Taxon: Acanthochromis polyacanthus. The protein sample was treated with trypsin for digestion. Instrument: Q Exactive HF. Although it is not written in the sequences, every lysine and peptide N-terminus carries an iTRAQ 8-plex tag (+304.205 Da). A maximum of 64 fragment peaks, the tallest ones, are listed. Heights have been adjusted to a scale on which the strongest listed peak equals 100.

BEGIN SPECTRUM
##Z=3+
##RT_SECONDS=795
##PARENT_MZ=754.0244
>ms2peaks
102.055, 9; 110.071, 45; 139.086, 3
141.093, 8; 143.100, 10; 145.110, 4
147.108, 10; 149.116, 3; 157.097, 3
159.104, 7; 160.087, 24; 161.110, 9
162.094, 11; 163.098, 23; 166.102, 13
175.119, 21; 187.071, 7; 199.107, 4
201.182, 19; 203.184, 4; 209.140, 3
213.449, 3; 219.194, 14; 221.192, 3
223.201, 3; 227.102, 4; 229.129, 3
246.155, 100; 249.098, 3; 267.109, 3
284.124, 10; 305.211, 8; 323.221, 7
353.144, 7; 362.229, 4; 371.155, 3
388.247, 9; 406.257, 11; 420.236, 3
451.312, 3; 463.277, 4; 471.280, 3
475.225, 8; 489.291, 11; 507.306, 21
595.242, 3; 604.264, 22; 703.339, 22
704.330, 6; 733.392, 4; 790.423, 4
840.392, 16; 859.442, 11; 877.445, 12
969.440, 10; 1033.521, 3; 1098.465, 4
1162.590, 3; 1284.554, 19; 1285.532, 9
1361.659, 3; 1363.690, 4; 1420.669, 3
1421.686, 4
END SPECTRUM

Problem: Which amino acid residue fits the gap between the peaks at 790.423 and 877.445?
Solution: A residue mass of 87.032, that of serine (S), matches the observed gap of 87.022.

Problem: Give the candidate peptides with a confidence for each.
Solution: TTPEGSVGEEEHVENDAR
How sure: very high, 99%

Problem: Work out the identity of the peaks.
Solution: 246.155 -> y2, 110.071 -> immonium H, 703.339 -> y6, 604.264 -> y5, 507.306 -> b2, 175.119 -> y1, 1284.554 -> y11, 840.392 -> y7, 877.445 -> b6, 859.442 -> b6-H2O, 489.291 -> b2-H2O, 406.257 -> b1, 969.440 -> y8, 284.124 -> PEG internal, 102.055 -> immonium E, 475.225 -> y4, 305.211 -> intact tag, 187.071 -> EG internal, 790.423 -> b5, 227.102 -> PE internal, 733.392 -> b4, 199.107 -> TP internal, 1098.465 -> y9, 157.097 -> VG internal, 1420.669 -> b11, 1162.590 -> b9, 267.109 -> EH internal, 229.129 -> y2-NH3, 249.098 -> EH-H2O internal, 371.155 -> PEGS internal

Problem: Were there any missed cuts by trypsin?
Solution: No.

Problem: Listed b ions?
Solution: b1, b2, b4, b5, b6, b9 and b11.

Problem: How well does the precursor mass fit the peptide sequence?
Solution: Theoretical m/z = 754.0259, thus error = -2.0 ppm.

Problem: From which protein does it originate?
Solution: Protocadherin 7a (A0A3Q1FHX8), residues 1178 to 1195.